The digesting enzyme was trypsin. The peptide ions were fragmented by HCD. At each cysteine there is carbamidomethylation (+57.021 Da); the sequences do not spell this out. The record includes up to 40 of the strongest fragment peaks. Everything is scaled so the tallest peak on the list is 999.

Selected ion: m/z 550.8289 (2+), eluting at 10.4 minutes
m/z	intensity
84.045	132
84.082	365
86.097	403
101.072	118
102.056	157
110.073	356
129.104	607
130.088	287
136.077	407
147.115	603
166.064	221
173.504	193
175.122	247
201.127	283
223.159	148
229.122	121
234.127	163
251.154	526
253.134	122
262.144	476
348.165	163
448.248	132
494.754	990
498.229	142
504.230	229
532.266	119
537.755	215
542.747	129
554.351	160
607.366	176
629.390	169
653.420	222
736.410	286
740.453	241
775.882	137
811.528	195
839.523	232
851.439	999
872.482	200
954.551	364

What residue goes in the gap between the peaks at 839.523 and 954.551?
They sit 115.028 apart, and that matches aspartate (D) (residue mass 115.027).

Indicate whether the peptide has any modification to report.
Nope.

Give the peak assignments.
{"y1": 147.115, "y2": 262.144, "y4": 448.248, "b5": 554.351, "b6": 653.420, "b7": 740.453, "b8": 839.523, "b9": 954.551, "y1-H2O": 129.104, "y1-NH3": 130.088, "a8": 811.528, "immonium Q-NH3": 84.045, "immonium K-NH3": 84.082, "immonium L/I": 86.097, "immonium Q": 101.072}

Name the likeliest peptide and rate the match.
RQGLVVSVDK
Confidence: 0.99
Other contenders: none close

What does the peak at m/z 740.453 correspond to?
m/z 740.453 represents b7, namely the first 7 residues (RQGLVVS), charge 1+.

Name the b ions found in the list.
b5, b6, b7, b8 and b9.